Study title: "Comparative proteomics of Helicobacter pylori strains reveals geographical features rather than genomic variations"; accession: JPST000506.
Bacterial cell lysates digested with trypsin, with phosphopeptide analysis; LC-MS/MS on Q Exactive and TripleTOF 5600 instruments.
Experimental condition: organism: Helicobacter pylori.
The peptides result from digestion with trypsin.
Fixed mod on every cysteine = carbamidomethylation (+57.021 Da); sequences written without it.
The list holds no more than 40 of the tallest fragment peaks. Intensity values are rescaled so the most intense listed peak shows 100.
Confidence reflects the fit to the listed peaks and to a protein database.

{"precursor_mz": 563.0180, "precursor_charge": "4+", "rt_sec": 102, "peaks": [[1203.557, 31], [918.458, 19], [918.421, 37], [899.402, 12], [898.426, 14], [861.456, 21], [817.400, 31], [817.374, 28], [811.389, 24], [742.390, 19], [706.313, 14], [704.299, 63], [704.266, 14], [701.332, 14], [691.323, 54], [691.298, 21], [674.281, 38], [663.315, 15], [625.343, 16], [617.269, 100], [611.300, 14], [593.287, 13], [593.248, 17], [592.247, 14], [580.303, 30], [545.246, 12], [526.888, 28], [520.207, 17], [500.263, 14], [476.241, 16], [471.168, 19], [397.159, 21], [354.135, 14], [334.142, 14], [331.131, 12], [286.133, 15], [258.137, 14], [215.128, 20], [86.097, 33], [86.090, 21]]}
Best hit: FWGSNVIEIGDLTISPDEEK, 90%
PTMs: none | Calculated mass: 2248.0899 Da | Precursor mass error: -20.9 ppm | Backbone bonds with an ion: 7 of 19 | Order not fixed by the main ion series: F1-N5, I7-I9, G10-L12, P16-K20
Peaks accounted for: {"617.269": "y5", "704.299": "y6", "691.323": "b6", "674.281": "b6-NH3", "86.097": "Imm-L/I", "817.400": "y7", "1203.557": "y11", "918.458": "y8", "471.168": "internal PDEE", "663.315": "a6", "592.247": "b5", "593.287": "y11-H2O^2"}